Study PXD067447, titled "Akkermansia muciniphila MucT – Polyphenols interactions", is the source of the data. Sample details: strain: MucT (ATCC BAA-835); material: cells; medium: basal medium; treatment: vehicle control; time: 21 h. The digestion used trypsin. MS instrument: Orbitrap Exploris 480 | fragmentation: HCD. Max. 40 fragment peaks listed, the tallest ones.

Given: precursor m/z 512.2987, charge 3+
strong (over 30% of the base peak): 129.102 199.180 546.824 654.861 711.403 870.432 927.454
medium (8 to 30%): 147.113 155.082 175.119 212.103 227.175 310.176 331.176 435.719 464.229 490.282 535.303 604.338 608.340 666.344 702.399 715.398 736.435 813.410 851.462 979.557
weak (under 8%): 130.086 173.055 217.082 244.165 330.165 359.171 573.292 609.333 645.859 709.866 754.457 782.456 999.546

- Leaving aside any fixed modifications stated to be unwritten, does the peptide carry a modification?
  Negative.

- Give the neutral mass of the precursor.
  1533.874 Da [(m/z − 1.00728) × 3].

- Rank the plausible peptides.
  ILTDLKDKGQLYK
Confidence in the match: firm, 99%

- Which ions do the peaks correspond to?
  147.11 y1, 310.18 y2, 608.34 y5, 736.44 y6, 851.46 y7, 979.56 y8, 490.28 y8++, 546.82 y9++, 604.34 y10++, 654.86 y11++, 711.40 y12++, 227.18 b2, 129.10 y1-H2O, 130.09 y1-NH3, 645.86 y11-H2O++, 702.40 y12-H2O++, 199.18 a2, 217.08 int TD, 330.17 int LTD

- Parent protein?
  Methionine--tRNA ligase (Amuc_2103, B2UPN4), residues 119 to 131.

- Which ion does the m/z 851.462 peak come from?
  m/z: 851.462 | Ion: y7 | Description: the last 7 residues (DKGQLYK), charge 1+